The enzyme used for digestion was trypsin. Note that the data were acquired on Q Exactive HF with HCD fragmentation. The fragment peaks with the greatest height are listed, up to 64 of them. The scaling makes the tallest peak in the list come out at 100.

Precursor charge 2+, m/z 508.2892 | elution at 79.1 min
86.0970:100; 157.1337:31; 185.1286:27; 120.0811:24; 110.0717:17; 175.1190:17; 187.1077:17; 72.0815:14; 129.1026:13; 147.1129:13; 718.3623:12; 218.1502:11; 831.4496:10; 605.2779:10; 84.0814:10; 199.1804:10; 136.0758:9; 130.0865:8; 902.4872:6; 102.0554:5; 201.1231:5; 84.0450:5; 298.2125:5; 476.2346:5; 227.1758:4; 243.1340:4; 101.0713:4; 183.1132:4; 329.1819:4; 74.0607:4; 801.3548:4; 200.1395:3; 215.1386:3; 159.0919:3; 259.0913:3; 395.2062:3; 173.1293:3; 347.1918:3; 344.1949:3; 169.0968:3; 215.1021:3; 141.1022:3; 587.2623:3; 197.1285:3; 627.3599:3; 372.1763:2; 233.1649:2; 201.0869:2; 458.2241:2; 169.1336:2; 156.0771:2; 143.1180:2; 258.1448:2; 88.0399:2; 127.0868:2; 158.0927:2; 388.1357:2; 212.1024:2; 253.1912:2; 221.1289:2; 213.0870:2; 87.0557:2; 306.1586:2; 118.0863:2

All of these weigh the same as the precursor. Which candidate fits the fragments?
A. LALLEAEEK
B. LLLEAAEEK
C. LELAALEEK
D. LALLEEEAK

The answer is LALLEEEAK, option D. Matched b and y fragment ions: 8 for A, 5 for B, 3 for C and 10 for D.

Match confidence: confident
Fragment assignments:
147.1129  y1
218.1502  y2
347.1918  y3
476.2346  y4
605.2779  y5
718.3623  y6
831.4496  y7
902.4872  y8
185.1286  b2
298.2125  b3
129.1026  y1-H2O
130.0865  y1-NH3
200.1395  y2-H2O
201.1231  y2-NH3
329.1819  y3-H2O
458.2241  y4-H2O
587.2623  y5-H2O
157.1337  a2
199.1804  internal LL-CO
201.0869  internal EA
215.1386  internal LE-CO
227.1758  internal LL
243.1340  internal LE
259.0913  internal EE
372.1763  internal LEE
388.1357  internal EEE
84.0450  immonium E-H2O
84.0814  immonium K-NH3
86.0970  immonium L/I
102.0554  immonium E